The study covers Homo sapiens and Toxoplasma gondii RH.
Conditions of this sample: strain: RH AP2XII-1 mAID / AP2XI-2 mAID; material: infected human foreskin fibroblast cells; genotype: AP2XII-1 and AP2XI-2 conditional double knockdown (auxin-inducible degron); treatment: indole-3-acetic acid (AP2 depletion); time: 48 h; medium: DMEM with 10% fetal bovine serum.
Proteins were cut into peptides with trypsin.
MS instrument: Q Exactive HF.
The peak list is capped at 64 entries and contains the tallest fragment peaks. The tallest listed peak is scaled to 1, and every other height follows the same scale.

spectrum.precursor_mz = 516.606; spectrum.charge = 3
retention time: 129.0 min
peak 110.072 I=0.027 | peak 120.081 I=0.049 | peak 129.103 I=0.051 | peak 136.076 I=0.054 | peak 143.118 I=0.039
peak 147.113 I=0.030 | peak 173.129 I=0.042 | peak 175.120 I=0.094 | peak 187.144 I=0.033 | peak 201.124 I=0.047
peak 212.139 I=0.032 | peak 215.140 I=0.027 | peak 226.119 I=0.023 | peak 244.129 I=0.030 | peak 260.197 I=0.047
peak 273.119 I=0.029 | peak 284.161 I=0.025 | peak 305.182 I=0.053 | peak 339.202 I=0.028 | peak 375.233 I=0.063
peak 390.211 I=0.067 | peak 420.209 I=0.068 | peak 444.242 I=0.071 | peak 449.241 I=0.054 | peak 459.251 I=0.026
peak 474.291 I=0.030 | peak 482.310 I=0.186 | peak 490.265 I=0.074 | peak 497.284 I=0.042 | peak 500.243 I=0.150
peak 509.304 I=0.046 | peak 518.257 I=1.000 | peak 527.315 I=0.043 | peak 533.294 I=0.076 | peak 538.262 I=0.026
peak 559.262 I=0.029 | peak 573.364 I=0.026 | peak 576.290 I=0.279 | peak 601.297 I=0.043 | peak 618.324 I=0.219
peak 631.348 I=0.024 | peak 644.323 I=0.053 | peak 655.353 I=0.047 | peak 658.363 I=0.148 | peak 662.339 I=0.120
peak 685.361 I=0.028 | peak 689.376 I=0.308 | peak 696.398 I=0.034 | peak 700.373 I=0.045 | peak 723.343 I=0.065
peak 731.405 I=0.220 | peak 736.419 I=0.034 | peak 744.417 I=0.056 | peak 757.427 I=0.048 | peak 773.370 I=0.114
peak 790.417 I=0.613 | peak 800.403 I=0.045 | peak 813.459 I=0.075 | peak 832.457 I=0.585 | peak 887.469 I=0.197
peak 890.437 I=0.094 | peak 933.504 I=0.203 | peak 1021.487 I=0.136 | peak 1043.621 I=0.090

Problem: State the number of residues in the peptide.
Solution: 14 amino acid residues.

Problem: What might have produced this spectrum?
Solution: GIDKLMVEELDGTK, firm

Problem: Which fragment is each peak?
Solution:
  147.113 y1
  305.182 y3
  420.209 y4
  533.294 y5
  662.339 y6
  890.437 y8
  1021.487 y9
  527.315 b5
  658.363 b6
  757.427 b7
  129.103 y1-H2O
  644.323 y6-H2O
  773.370 y7-H2O
  509.304 b5-H2O
  143.118 a2

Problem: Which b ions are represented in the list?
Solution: b5, b6 and b7.

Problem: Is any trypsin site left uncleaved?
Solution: The enzyme failed to cut after K4, giving a count of 1.